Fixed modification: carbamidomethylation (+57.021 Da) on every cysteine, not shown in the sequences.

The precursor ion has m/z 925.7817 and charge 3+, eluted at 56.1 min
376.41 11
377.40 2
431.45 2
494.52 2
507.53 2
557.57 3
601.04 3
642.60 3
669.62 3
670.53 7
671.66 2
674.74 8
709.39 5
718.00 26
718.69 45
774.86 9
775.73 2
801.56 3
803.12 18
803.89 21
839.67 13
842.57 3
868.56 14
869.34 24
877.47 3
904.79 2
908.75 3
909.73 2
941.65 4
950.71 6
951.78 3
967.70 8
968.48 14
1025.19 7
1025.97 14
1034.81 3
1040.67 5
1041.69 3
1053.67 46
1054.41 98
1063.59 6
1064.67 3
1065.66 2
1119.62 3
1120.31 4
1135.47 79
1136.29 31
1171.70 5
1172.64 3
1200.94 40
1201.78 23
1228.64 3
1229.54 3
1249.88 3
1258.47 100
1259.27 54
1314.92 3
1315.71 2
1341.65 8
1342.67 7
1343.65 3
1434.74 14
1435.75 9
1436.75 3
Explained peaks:
b3	376.41
b3 isotope	377.40
b4	507.53
y9 2+	601.04
y10 2+	669.62
b5	670.53
y11 2+	718.00
y12 2+	774.86
y13 2+	803.12
b7	842.57
y14 2+	868.56
b8	941.65
y7	950.71
y7 isotope	951.78
y16 2+	967.70
y17 2+	1025.19
b9	1040.67
b9 isotope	1041.69
y18 2+	1053.67
y8	1063.59
y8 isotope	1064.67
y19 2+	1135.47
b10	1171.70
b10 isotope	1172.64
y20 2+ or y9	1200.94
b11	1228.64
y21 2+	1258.47
y22 2+	1314.92
b12	1341.65
b12 isotope	1342.67
y11	1434.74
y11 isotope	1435.75
Shortlist:
1) FLDMYGDVVMGIPHHLFEEQLER	99%
Mods: none | Measured neutral mass: 2774.323 Da

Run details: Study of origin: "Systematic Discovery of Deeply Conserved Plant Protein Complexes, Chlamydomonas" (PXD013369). The sample analysed here came from Chlamydomonas reinhardtii. The digestion used trypsin. Tandem mass spectra were obtained by CID. Low-resolution MS/MS; allow 0.5 m/z on fragment masses.